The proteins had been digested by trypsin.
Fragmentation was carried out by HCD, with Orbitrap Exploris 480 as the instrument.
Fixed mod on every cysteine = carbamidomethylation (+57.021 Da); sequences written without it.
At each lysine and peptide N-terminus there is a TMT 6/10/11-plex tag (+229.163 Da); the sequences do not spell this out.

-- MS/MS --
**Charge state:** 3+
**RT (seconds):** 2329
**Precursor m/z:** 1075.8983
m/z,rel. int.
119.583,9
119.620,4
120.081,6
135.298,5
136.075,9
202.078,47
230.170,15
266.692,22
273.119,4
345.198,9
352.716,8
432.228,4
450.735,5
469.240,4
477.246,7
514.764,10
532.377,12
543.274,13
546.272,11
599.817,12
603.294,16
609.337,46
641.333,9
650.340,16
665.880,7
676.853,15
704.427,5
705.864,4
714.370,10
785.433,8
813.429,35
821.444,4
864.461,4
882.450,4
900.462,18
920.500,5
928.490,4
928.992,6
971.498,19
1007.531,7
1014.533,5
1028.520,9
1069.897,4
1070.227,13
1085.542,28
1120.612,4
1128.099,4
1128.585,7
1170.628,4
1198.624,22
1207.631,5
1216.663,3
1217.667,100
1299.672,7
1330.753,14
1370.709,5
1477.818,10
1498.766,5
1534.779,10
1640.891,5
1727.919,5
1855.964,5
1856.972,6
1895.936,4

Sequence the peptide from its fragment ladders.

At charge 3+, a precursor m/z of 1075.8983 gives a neutral mass of 3224.673 Da.

In the y series, reading runs from the C-terminus and begins at water plus a proton (19.018):
y2 532.377: +513.359 = tentatively K(+229.16) + R, order unknown
y4 704.427: +172.050 = tentatively D + G, order unknown
y6 920.500: +216.073 = tentatively D + T, or E + S, order unknown
y7 1007.531: +87.031 = S
y8 1120.612: +113.081 = L/I
y9 1217.667: +97.055 = P
y10 1330.753: +113.086 = L/I
y11 1477.818: +147.065 = F
y12 1640.891: +163.073 = Y
y13 1727.919: +87.028 = S
y(n) 1855.964: +128.045 = tentatively Q, or A + G, order unknown
The whole peptide (MH+) lies 1369.72 above the last y ion, matching a gap, left open

Beginning at a proton (1.007), read the b ions from the N-terminus:
b1 345.198: +344.191 = D with the terminal +229.16
b2 432.228: +87.030 = S
b3 546.272: +114.044 = N
b4 603.294: +57.022 = G
b6 813.429: +210.135 = tentatively L/I + P, order unknown
b7 900.462: +87.033 = S
b8 971.498: +71.036 = A
b9 1028.520: +57.022 = G
b10 1085.542: +57.022 = G
b11 1198.624: +113.082 = L/I
b12 1299.672: +101.048 = T
b13 1370.709: +71.037 = A
b(n) 1498.766: +128.057 = tentatively Q, or A + G, order unknown
b(n) 1895.936: +397.170 = a gap, left open

From these steps alone: DSNG<gap 210.135>SAGGLTA<gap 128.057>SYFLPLS<gap 216.073><gap 172.050><gap 513.359>. Mass does not tell L from I, so L stands for either.

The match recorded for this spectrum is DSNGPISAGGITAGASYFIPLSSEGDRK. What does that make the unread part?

Gap 210.135 -> PI (210.137)
Gap 128.057 -> GA (128.059)
Gap 216.073 -> SE (216.075)
Gap 172.050 -> GD (172.048)
Gap 513.359 -> RK[TMT6plex] (513.359)
The whole peptide comes to 3224.672 Da, against 3224.673 measured.

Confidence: 99%
Assigned peaks: 532.377 -> y(2)+, 266.692 -> y(2)++, 704.427 -> y(4)+, 352.716 -> y(4)++, 920.500 -> y(6)+, 1007.531 -> y(7)+, 1120.612 -> y(8)+, 1217.667 -> y(9)+, 609.337 -> y(9)++, 1330.753 -> y(10)+, 665.880 -> y(10)++, 1477.818 -> y(11)+, 1640.891 -> y(12)+, 1727.919 -> y(13)+, 864.461 -> y(13)++, 1855.964 -> y(15)+, 928.490 -> y(15)++, 1014.533 -> y(17)++, 1128.099 -> y(20)++, 345.198 -> b(1)+, 432.228 -> b(2)+, 546.272 -> b(3)+, 603.294 -> b(4)+, 813.429 -> b(6)+, 900.462 -> b(7)+, 971.498 -> b(8)+, 1028.520 -> b(9)+, 1085.542 -> b(10)+, 1198.624 -> b(11)+, 1299.672 -> b(12)+, 1370.709 -> b(13)+, 1498.766 -> b(15)+, 1895.936 -> b(18)+, 882.450 -> b(7)-H2O+, 785.433 -> a(6)+, 1170.628 -> a(11)+, 1069.897 -> prec-H2O+++, 1070.227 -> prec-NH3+++, 273.119 -> int(SAGG), 120.081 -> imm F, 136.075 -> imm Y, 230.170 -> cleaved tag, 928.992 -> y(15)++ isotope, 1856.972 -> y(15)+ isotope